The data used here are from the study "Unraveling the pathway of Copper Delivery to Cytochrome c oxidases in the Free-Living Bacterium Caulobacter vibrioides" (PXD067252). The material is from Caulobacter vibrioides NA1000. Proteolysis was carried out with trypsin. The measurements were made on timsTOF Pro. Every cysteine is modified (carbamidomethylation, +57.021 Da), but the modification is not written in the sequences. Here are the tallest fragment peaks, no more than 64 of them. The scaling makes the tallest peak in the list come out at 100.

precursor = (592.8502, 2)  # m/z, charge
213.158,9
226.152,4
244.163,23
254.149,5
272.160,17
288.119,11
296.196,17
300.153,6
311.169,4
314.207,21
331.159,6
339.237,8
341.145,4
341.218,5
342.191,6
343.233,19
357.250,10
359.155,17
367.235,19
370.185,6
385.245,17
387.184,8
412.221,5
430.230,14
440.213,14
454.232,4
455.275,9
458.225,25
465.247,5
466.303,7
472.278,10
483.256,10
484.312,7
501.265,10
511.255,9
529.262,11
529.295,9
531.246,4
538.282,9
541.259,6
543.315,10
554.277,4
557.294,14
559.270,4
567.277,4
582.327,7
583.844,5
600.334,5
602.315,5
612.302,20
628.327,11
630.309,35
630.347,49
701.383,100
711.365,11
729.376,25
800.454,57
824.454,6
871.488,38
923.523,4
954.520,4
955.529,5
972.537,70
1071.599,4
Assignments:
  244.16 y2
  343.23 y3
  472.28 y4
  543.32 y5
  630.35 y6
  701.38 y7
  800.45 y8
  871.49 y9
  972.54 y10
  1071.60 y11
  213.16 b2
  314.21 b3
  385.25 b4
  484.31 b5
  342.19 y7-H2O^2
  954.52 y10-H2O
  296.20 b3-H2O
  367.24 b4-H2O
  466.30 b5-H2O
  824.45 b9-H2O
  923.52 b10-H2O
  357.25 a4
  583.84 p-H2O^2
  254.15 internal VTA-H2O
  272.16 internal VTA
  288.12 internal SAE
  300.15 internal AEV
  359.16 internal ASAE
  387.18 internal SAEV
Candidate sequences:
#1 LVTAVASAEVPK, probability 99%
PTMs: none
Molecular formula: C53H93N13O17
Theoretical neutral mass: 1183.6812 Da
Error: +3.9 ppm
Matched intensity: 64%
Bond coverage: 10 of 11
Protein match: Methylcrotonyl-CoA carboxylase carboxyl transferase subunit (CCNA_02252, A0A0H3CBL1)
Protein's organism: Caulobacter vibrioides
Measured neutral mass: 1183.686 Da
Stretches of unproven order: P11-K12